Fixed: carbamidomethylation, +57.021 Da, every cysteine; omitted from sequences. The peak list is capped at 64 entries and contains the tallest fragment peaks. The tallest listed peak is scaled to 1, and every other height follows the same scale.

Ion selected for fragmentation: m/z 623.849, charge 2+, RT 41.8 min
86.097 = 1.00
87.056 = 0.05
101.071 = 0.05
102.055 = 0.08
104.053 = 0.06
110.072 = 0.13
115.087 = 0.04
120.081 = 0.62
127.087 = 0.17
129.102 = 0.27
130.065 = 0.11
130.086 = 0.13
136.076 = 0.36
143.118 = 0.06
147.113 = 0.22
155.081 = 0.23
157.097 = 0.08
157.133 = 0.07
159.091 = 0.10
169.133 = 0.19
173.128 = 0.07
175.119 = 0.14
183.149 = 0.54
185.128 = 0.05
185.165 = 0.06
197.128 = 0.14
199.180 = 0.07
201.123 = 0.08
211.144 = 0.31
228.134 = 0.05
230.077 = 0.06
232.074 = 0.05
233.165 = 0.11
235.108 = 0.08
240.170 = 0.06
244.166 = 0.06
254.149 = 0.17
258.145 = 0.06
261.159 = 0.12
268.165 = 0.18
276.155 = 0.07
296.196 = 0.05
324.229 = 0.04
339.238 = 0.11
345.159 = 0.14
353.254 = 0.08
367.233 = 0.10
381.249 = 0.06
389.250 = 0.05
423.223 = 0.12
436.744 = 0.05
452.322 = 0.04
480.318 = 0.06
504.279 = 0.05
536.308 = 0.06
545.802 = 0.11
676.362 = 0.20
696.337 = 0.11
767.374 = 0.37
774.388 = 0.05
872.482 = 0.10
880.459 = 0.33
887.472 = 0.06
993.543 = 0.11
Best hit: VGPLLACLFEK, secure, 99%
Modified residues: only the fixed ones
Elemental formula: C58H95N13O15S
Intensity explained: 70%
Backbone bonds with an ion: 9 of 10
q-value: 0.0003
Measured neutral mass: 1245.683 Da
Residues the ladder does not order: V1-G2
Peak identities: imm. L/I 86.097, imm. E 102.055, imm. F 120.081, internal-GP-CO 127.087, a2 129.102, y1-NH3 130.086, y1 147.113, internal-GP 155.081, b2 157.097, internal-LA-CO 157.133, internal-PL-CO 183.149, internal-LA 185.128, internal-PL 211.144, internal-AC 232.074, internal-LF-CO 233.165, b3 254.149, y2-H2O 258.145, internal-LF 261.159, internal-GPL 268.165, y2 276.155, internal-PLL 324.229, a4 339.238, internal-LAC 345.159, b4 367.233, internal-GPLL 381.249, y3 423.223, a5 452.322, b5 480.318, y4 536.308, y9^2+ 545.802, y5 696.337, y6 767.374, y7 880.459, y8 993.543

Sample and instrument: The peptides result from digestion with trypsin. Setup: Q Exactive, HCD.